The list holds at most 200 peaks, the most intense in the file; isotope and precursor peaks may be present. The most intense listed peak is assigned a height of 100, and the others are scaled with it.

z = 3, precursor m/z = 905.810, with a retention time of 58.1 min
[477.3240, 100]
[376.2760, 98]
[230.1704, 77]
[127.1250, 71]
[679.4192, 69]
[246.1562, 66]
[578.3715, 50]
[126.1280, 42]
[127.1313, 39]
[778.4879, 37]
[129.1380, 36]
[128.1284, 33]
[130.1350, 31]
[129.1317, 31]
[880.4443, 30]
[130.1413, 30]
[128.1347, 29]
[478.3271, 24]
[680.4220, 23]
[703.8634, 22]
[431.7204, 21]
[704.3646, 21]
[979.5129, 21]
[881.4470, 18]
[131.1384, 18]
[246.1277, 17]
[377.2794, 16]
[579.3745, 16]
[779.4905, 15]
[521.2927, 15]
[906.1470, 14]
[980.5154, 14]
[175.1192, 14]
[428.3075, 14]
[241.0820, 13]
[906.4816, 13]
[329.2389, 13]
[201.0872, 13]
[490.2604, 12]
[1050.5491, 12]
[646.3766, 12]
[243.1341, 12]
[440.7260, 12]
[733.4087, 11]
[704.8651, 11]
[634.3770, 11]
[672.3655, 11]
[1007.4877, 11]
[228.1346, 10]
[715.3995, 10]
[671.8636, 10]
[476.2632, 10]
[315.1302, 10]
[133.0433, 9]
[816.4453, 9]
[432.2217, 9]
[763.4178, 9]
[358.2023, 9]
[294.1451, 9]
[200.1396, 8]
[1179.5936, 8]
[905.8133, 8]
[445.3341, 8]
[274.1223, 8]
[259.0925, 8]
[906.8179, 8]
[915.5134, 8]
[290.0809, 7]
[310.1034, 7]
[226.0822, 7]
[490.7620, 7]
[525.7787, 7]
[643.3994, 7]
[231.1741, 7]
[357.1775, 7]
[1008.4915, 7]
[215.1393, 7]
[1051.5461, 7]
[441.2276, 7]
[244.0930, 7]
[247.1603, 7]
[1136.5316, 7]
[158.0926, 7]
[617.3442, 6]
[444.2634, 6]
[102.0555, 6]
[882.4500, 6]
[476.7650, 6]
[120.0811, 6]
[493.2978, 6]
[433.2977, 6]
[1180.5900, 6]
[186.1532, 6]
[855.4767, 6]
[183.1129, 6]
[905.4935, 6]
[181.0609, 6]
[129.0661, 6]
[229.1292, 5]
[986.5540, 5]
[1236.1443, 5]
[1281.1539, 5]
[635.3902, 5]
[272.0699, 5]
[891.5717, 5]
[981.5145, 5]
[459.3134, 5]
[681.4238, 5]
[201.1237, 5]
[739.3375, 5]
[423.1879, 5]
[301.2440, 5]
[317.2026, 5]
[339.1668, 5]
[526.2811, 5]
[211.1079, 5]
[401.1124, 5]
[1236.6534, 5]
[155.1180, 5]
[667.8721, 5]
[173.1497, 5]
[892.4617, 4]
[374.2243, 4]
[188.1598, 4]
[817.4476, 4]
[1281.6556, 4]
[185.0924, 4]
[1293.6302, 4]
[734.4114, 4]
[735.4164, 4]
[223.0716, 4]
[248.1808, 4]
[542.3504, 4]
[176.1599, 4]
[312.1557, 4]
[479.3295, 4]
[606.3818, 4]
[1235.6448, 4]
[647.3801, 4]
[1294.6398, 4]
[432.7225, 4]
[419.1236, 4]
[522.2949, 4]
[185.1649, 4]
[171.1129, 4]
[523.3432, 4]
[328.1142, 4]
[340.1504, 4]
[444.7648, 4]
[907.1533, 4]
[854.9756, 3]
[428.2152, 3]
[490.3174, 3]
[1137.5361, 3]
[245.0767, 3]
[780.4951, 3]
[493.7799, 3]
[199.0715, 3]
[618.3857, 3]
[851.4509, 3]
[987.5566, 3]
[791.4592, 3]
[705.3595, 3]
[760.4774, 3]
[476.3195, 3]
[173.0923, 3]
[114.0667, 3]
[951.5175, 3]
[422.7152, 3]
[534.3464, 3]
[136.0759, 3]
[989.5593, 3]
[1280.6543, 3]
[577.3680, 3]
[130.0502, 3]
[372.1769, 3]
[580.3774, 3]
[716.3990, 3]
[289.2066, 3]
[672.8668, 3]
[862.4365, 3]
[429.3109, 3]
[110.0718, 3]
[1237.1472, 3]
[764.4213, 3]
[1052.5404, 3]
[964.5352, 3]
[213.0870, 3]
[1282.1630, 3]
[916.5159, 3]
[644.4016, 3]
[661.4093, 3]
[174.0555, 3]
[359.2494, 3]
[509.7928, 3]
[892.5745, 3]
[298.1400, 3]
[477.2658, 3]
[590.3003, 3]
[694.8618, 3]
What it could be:
1. [TMT6plex]-VVW[Dioxidation]SM[Oxidation]VAENLEEC[Carbamidomethyl]IVTTTK[TMT6plex] [good, 90%]
Share of listed intensity explained: 66%; Bonds covered: 15 of 18; Source protein: Titin (Ttn, A2ASS6); Protein positions: 28800-28818; Organism: Mus musculus; Observed mass: 2714.408 Da; Stretches of unproven order: L10-C13
Peak labels: [(102.0555, "immonium E"), (126.1280, "tag reporter"), (127.1250, "tag reporter"), (127.1313, "tag reporter"), (128.1284, "tag reporter"), (128.1347, "tag reporter"), (129.1317, "tag reporter"), (129.1380, "tag reporter"), (130.1350, "tag reporter"), (130.1413, "tag reporter"), (131.1384, "tag reporter"), (133.0433, "immonium C(cam)"), (171.1129, "internal-VA"), (173.0923, "internal-AE-CO"), (183.1129, "internal-VT-H2O"), (200.1396, "internal-NL-CO"), (201.0872, "internal-AE"), (201.1237, "internal-VT"), (215.1393, "internal-LE-CO"), (226.0822, "internal-EN-H2O"), (228.1346, "internal-NL"), (230.1704, "intact tag"), (231.1741, "intact tag M+1"), (241.0820, "internal-EE-H2O"), (243.1341, "internal-LE"), (244.0930, "internal-EN"), (246.1277, "internal-C[Carbamidomethyl]I-CO"), (259.0925, "internal-EE"), (272.0699, "internal-EC[Carbamidomethyl]-H2O"), (274.1223, "internal-C[Carbamidomethyl]I"), (290.0809, "internal-EC[Carbamidomethyl]"), (301.2440, "a(1)"), (315.1302, "internal-AEN"), (329.2389, "b(1)"), (339.1668, "internal-ENL-H2O"), (357.1775, "internal-ENL"), (359.2494, "y(1)-NH3"), (372.1769, "internal-LEE"), (376.2760, "y(1)"), (377.2794, "y(1) M+1"), (401.1124, "internal-EEC[Carbamidomethyl]-H2O"), (419.1236, "internal-EEC[Carbamidomethyl]"), (428.2152, "internal-AENL"), (428.3075, "b(2)"), (429.3109, "b(2) M+1"), (459.3134, "y(2)-H2O"), (477.3240, "y(2)"), (478.3271, "y(2) M+1"), (479.3295, "y(2) M+2"), (578.3715, "y(3)"), (579.3745, "y(3) M+1"), (580.3774, "y(3) M+2"), (618.3857, "a(3)"), (646.3766, "b(3)"), (647.3801, "b(3) M+1"), (661.4093, "y(4)-H2O"), (679.4192, "y(4)"), (680.4220, "y(4) M+1"), (681.4238, "y(4) M+2"), (715.3995, "b(4)-H2O"), (716.3990, "b(4)-H2O M+1"), (733.4087, "b(4)"), (734.4114, "b(4) M+1"), (760.4774, "y(5)-H2O"), (778.4879, "y(5)"), (779.4905, "y(5) M+1"), (780.4951, "y(5) M+2"), (816.4453, "b(5)-CH4SO"), (817.4476, "b(5)-CH4SO M+1"), (862.4365, "b(5)-H2O"), (880.4443, "b(5)"), (881.4470, "b(5) M+1"), (882.4500, "b(5) M+2"), (891.5717, "y(6)"), (892.5745, "y(6) M+1"), (915.5134, "b(6)-CH4SO"), (916.5159, "b(6)-CH4SO M+1"), (951.5175, "a(6)"), (979.5129, "b(6)"), (980.5154, "b(6) M+1"), (981.5145, "b(6) M+2"), (986.5540, "b(7)-CH4SO"), (987.5566, "b(7)-CH4SO M+1"), (1050.5491, "b(7)"), (1051.5461, "b(7) M+1"), (1052.5404, "b(7) M+2"), (1179.5936, "b(8)"), (1180.5900, "b(8) M+1"), (1293.6302, "b(9)"), (1294.6398, "b(9) M+1")]

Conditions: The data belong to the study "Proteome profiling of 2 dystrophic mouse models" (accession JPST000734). The origin of the sample is Mus musculus. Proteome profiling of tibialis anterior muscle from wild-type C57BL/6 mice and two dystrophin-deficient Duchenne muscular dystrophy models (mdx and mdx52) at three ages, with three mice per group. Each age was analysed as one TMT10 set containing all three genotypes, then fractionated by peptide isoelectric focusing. Protease for the digest: trypsin. Tandem mass spectra were obtained on Q Exactive by means of HCD fragmentation.